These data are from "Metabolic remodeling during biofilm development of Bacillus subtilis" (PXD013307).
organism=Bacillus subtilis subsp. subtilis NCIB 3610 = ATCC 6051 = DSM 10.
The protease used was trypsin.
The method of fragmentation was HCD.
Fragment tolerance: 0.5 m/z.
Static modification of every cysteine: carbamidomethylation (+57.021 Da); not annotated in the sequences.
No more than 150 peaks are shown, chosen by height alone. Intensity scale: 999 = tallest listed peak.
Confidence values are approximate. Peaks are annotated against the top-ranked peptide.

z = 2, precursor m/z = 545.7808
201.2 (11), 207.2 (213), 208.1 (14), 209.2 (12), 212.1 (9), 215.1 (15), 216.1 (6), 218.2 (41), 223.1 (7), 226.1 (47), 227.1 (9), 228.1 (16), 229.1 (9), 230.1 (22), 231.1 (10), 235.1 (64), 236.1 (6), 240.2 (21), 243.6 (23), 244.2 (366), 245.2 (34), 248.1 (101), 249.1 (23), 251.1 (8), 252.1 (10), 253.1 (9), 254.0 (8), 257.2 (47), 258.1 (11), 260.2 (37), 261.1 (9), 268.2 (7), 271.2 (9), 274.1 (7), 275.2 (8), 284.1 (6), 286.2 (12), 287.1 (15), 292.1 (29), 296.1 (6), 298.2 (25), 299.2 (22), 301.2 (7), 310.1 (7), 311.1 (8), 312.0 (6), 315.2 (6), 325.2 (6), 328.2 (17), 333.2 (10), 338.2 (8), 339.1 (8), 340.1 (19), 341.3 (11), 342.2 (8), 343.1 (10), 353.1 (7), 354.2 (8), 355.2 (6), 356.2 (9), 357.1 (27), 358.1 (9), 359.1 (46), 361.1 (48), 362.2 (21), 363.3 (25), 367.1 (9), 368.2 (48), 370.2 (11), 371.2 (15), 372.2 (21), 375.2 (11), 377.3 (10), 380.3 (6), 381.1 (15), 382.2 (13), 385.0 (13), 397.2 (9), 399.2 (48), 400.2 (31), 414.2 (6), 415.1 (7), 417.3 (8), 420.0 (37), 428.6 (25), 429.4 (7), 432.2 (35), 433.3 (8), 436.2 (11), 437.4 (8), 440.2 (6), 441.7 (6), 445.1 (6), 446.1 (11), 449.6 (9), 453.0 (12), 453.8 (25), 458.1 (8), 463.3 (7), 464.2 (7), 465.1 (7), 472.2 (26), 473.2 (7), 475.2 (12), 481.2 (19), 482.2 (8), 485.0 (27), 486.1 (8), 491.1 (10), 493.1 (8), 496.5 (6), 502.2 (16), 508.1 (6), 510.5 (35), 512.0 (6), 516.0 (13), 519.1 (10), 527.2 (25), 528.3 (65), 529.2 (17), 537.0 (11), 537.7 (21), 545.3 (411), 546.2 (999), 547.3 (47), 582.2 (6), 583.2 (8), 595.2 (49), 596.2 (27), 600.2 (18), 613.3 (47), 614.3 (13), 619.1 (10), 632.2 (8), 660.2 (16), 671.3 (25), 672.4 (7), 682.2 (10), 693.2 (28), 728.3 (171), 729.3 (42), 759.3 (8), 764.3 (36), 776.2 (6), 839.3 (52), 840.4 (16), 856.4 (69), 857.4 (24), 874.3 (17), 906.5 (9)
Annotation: y2 +PK = 244.2 | y3 +D = 359.1 | y4 +I = 472.2 | y6 +AQ = 671.3 | y7 +G = 728.3 | y8 +Q = 856.4 | y9(2+) +Y = 510.5 | b2 +AY = 235.1 | b4 +QG = 420.0 | b5 +A = 491.1 | y2-18 = 226.1 | y8-17 = 839.3 | a2 = 207.2 | y4 M+1 = 473.2 | y6 M+1 = 672.4 | y7 M+1 = 729.3 | y8-17 M+1 = 840.4 | y8 M+1 = 857.4
First choice: AYQGAQIDPK - almost certain
Molecular formula: C48H75N13O16 | Calculated monoisotopic mass: 1089.5455 Da | Mass error: +1.4 ppm | Cleavages seen: 8 of 9 | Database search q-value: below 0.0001 | Measured neutral mass: 1089.547 Da | Residues whose order the peaks leave open: P9-K10